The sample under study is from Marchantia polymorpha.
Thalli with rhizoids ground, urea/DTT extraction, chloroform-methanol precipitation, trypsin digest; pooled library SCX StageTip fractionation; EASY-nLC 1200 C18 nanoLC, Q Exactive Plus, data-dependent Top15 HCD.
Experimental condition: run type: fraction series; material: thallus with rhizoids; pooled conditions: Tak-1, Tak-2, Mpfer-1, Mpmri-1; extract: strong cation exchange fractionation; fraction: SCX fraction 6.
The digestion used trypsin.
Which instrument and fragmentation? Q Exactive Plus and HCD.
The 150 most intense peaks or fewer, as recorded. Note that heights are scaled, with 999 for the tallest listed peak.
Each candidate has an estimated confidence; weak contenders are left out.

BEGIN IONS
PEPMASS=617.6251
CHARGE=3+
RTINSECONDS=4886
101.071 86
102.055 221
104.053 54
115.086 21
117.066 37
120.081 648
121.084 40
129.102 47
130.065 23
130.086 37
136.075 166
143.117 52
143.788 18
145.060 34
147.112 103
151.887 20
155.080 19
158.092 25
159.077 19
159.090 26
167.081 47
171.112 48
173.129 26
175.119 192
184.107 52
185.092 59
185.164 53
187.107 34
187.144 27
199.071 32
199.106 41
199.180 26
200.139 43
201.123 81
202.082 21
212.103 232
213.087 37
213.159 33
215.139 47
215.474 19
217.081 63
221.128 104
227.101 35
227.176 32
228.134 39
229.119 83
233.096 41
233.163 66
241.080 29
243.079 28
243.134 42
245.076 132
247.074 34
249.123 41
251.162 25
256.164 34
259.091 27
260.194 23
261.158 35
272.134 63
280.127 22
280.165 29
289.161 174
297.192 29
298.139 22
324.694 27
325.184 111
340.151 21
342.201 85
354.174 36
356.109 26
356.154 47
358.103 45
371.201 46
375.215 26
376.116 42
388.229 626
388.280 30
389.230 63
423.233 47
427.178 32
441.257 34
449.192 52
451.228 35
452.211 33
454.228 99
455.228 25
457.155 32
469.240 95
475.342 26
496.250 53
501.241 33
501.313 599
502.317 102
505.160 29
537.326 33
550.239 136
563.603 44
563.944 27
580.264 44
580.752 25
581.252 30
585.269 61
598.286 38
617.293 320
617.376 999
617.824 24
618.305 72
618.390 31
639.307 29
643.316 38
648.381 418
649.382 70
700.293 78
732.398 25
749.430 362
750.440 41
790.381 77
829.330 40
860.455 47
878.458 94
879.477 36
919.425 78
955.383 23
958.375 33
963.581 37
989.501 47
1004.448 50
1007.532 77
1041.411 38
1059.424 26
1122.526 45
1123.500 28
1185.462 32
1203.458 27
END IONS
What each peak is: 102.055 -> immonium E; 104.053 -> immonium M; 117.066 -> a2; 120.081 -> immonium F; 121.084 -> immonium F M+1; 145.060 -> b2; 158.092 -> y1-17; 167.081 -> internal-SP-18; 175.119 -> y1; 184.107 -> internal-PN-28; 185.092 -> internal-SP; 185.164 -> internal-LV-28; 200.139 -> internal-NI-28; 212.103 -> internal-PN; 213.159 -> internal-LV; 215.139 -> internal-IE-28; 217.081 -> internal-DE-28; 221.128 -> internal-TF-28; 228.134 -> internal-NI; 233.163 -> internal-FL-28; 241.080 -> internal-EE-18; 243.134 -> internal-IE; 245.076 -> internal-DE; 247.074 -> internal-MD; 249.123 -> internal-TF; 251.162 -> y4(2+); 259.091 -> internal-EE; 261.158 -> internal-FL; 272.134 -> y2-17; 289.161 -> y2; 324.694 -> y5(2+); 325.184 -> internal-PNI; 356.154 -> b4; 371.201 -> y3-17; 375.215 -> y6(2+); 376.116 -> internal-EMD; 388.229 -> y3; 389.230 -> y3 M+1; 451.228 -> b5-18; 452.211 -> b5-17; 454.228 -> internal-PNIE; 455.228 -> internal-PNIE M+1; 469.240 -> b5; 501.313 -> y4; 502.317 -> y4 M+1; 505.160 -> internal-EMDE; 580.264 -> b6-18; 581.252 -> b6-17; 585.269 -> internal-PNIEM; 598.286 -> b6; 648.381 -> y5; 649.382 -> y5 M+1; 700.293 -> internal-PNIEMD; 732.398 -> y6-17; 749.430 -> y6; 750.440 -> y6 M+1; 860.455 -> y7-18; 955.383 -> b9-18; 989.501 -> y8-18; 1185.462 -> b11-18
Top hit: GSPNIEMDEETFLVNR, probability 0.99
Elemental formula: C78H123N21O29S
Calculated monoisotopic mass: 1849.8516 Da
Intensity explained: 58%
Backbone bonds with an ion: 10 of 15
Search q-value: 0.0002